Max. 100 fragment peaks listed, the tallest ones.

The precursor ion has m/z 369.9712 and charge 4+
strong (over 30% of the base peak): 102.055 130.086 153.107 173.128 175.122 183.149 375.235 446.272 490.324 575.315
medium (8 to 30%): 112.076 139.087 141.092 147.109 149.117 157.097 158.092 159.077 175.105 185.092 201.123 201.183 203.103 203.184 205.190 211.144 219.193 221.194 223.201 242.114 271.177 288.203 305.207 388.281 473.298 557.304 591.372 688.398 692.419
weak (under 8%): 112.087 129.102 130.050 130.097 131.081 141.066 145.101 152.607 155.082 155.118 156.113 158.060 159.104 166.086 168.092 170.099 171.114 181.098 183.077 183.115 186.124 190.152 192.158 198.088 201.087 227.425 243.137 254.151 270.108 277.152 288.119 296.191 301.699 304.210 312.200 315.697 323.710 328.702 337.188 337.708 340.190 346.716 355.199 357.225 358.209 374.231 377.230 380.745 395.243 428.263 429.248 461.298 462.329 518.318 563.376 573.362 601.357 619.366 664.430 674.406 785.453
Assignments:
* 288.203 = y2+ +IR
* 375.235 = y3+ +S
* 446.272 = y4+ +A
* 575.315 = y5+ +E
* 688.398 = y6+ +I
* 785.453 = y7+ +P
* 203.103 = b2+ +TT
* 692.419 = b4+ +GK[+304.2054]
* 346.716 = b4++
* 395.243 = b5++ +P
* 158.092 = y1-NH3+
* 271.177 = y2-NH3+
* 357.225 = y3-H2O+
* 358.209 = y3-NH3+
* 428.263 = y4-H2O+
* 429.248 = y4-NH3+
* 557.304 = y5-H2O+
* 185.092 = b2-H2O+
* 242.114 = b3-H2O+
* 337.708 = b4-H2O++
* 175.105 = a2+
* 664.430 = a4+
* 270.108 = int. EAS-H2O
* 288.119 = int. EAS
* 102.055 = imm E
* 112.087 = imm R-NH3
Putative peptide: TTGK[+304.2054]PIEASIR
Probability correct: 0.99
Molecular formula: C57[13C]7H113N18[15N]O20; Mass error: -3.9 ppm; Backbone bonds with an ion: 7 of 10; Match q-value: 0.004; Observed mass: 1475.856 Da; Residues the ladder does not order: G3-K4, I10-R11

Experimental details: Species of origin: Capra hircus. Ovarian proteins extracted, trypsin digested, iTRAQ labelled and pooled; Easy-nLC 1200 C18 nano-LC (60 min gradient) coupled to Orbitrap Exploris 480, nano-ESI positive, data-dependent acquisition with HCD. Conditions of this sample: strain: Anhui white goat; material: ovary; itraq mix: prepubertal and pubertal ovaries. Proteolysis was carried out with trypsin.